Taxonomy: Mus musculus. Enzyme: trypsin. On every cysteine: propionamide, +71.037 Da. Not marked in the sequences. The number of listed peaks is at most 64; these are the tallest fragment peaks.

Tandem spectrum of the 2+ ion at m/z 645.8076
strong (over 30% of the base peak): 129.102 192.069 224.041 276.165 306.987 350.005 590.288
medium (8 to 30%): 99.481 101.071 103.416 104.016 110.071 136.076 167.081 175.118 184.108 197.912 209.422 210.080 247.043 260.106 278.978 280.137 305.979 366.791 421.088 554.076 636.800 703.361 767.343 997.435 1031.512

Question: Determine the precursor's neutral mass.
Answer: M = (m/z − 1.00728) × 2 = 1289.601 Da.

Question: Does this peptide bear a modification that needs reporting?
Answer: Modifications to report: none.

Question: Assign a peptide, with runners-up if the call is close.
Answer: QMAEQIAQDTR
Reliability: near certain, 99%
Other contenders: none

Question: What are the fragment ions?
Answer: a1 = 101.071, y1 = 175.118, b2 = 260.106, y2 = 276.165, y5 = 590.288, prec-H2O++ = 636.800, b9-H2O = 997.435, y9 = 1031.512

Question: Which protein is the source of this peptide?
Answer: Gamma-tubulin complex component 6 (Tubgcp6, G5E8P0), residues 690 to 700.

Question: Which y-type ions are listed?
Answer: y1, y2, y5 and y9.

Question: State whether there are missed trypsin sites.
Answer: No, none.

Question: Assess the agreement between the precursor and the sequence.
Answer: The deviation from the calculated m/z of 645.8090 is -2.1 ppm.